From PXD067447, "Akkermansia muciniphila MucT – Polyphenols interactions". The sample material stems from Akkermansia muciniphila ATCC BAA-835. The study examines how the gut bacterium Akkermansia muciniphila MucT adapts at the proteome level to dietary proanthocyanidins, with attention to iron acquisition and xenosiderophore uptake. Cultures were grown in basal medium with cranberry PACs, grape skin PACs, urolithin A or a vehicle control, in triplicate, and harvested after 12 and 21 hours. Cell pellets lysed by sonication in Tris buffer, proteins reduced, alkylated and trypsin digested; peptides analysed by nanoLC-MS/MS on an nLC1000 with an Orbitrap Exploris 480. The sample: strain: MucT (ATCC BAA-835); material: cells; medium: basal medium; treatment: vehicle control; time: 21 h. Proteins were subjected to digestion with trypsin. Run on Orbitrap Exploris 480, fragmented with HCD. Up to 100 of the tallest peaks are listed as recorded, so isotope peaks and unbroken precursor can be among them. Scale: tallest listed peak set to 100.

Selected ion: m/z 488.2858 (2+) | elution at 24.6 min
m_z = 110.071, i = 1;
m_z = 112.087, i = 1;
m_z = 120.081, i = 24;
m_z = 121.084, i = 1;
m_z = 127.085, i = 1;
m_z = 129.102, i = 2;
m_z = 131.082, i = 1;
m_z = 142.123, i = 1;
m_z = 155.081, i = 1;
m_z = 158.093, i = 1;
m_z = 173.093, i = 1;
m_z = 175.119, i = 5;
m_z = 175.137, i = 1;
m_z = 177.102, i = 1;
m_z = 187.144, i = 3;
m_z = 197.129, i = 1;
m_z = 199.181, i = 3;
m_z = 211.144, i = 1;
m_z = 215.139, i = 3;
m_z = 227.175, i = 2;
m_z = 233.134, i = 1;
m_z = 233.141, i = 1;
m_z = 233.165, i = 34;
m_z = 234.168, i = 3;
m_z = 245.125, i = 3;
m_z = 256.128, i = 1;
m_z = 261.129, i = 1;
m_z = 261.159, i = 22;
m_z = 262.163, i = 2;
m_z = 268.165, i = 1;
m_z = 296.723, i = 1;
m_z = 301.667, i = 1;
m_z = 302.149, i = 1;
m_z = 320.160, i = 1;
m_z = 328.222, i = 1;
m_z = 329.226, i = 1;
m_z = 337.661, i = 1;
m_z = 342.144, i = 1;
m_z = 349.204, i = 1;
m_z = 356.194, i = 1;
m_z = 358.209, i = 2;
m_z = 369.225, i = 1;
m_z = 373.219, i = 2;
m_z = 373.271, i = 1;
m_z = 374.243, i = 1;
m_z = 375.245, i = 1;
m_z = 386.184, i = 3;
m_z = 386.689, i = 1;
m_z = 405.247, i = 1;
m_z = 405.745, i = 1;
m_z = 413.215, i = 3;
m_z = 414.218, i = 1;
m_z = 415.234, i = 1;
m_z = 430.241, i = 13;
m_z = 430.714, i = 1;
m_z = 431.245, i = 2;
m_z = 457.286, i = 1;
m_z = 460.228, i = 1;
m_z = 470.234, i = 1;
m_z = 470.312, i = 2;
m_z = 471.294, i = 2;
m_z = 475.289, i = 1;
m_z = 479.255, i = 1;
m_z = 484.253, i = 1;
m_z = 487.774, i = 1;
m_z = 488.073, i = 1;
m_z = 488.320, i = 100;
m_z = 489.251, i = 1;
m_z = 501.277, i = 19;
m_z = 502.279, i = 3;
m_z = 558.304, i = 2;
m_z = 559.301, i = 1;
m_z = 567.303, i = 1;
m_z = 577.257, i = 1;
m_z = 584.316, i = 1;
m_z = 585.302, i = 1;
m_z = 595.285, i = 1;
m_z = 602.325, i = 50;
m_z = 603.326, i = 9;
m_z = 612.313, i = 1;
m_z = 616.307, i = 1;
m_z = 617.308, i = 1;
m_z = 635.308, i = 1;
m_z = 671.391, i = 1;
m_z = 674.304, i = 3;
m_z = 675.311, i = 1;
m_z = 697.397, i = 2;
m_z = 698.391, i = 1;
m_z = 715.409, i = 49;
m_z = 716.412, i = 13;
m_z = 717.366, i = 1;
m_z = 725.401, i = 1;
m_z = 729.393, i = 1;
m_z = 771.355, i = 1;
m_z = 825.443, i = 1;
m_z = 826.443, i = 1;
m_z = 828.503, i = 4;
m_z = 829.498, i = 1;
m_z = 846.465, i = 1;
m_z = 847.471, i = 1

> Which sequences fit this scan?
FLITAGPTR
Confidence: 0.99

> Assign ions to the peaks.
112.087 R-NH3 immonium
120.081 F immonium
121.084 F immonium isotope
127.085 int. GP-CO
155.081 int. GP
158.093 y1-NH3+
173.093 int. TA
175.119 y1+
187.144 int. IT-CO
197.129 int. IT-H2O
199.181 int. LI-CO
215.139 int. IT
227.175 int. LI
233.165 a2+
234.168 a2+ isotope
256.128 int. GPT
261.159 b2+
262.163 b2+ isotope
301.667 y6++
328.222 int. LIT
349.204 y7-H2O++
356.194 y3-NH3+
358.209 y7++
373.219 y3+
374.243 b3+
375.245 b3+ isotope
405.745 y8-H2O++
413.215 y4-NH3+
414.218 y4-NH3+ isotope
430.241 y4+
431.245 y4+ isotope
475.289 b4+
484.253 y5-NH3+
501.277 y5+
502.279 y5+ isotope
584.316 y6-H2O+
585.302 y6-NH3+
602.325 y6+
603.326 y6+ isotope
697.397 y7-H2O+
715.409 y7+
716.412 y7+ isotope

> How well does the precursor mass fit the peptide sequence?
m/z calculated: 488.2847. Resulting error: +2.2 ppm.

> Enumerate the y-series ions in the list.
y1, y3, y4, y5, y6 and y7.

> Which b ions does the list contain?
b2, b3 and b4.